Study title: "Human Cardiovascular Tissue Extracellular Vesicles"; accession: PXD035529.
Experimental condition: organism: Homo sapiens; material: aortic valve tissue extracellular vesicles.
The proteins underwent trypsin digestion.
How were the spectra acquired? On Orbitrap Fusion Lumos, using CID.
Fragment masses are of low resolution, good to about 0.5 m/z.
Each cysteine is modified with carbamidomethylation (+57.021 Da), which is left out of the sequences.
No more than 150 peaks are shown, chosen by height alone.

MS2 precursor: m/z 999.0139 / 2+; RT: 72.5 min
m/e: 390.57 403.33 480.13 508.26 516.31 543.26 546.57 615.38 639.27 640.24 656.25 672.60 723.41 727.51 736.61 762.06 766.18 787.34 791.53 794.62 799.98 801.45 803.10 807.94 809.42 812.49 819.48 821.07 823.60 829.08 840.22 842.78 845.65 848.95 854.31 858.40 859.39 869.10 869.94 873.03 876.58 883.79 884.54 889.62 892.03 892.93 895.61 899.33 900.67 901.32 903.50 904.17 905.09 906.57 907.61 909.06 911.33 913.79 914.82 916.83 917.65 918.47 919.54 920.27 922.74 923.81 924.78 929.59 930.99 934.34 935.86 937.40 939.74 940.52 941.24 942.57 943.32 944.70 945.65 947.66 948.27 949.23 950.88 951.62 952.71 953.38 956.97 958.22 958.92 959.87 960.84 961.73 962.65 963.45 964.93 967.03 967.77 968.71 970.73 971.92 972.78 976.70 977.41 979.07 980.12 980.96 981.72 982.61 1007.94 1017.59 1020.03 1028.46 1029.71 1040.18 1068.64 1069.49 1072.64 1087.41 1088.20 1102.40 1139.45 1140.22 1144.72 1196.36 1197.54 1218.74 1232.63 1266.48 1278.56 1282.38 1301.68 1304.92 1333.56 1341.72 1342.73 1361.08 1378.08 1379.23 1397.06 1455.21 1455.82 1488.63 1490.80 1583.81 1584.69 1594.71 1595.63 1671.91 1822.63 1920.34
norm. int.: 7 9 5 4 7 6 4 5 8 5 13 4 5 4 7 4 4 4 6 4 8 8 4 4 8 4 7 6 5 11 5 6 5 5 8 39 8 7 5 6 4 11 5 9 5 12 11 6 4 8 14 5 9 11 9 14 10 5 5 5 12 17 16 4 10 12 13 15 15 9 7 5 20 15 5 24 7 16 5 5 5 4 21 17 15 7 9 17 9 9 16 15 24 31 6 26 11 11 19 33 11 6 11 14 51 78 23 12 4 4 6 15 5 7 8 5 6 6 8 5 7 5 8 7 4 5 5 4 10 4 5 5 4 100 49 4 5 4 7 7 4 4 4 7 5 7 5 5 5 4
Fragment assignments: 1341.72 is y13, 1342.73 is y13 isotope, 858.40 is y8, 942.57 is y18(2+), 929.59 is y9, 1028.46 is y10, 656.25 is b6, 403.33 is y3, 859.39 is y8 isotope, 854.31 is b8, 1068.64 is b10, 801.45 is y7, 639.27 is b6-17, 516.31 is y4, 1594.71 is b16, 1139.45 is b11, 1583.81 is y15, 543.26 is b5, 615.38 is y5, 1595.63 is b16 isotope, 1069.49 is b10 isotope, 1584.69 is y15 isotope
Possible sequences:
1. INADELPTDVAGGEVLLDR, 0.99
Formula: C85H141N23O32
Intensity explained: 23%
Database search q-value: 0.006
Source protein: Spectrin alpha chain, erythrocytic 1 (SPTA1, P02549)
Neutral mass: 1996.013 Da
Residues whose order the peaks leave open: N2-D4, P7-T8, G13-E14, L17-R19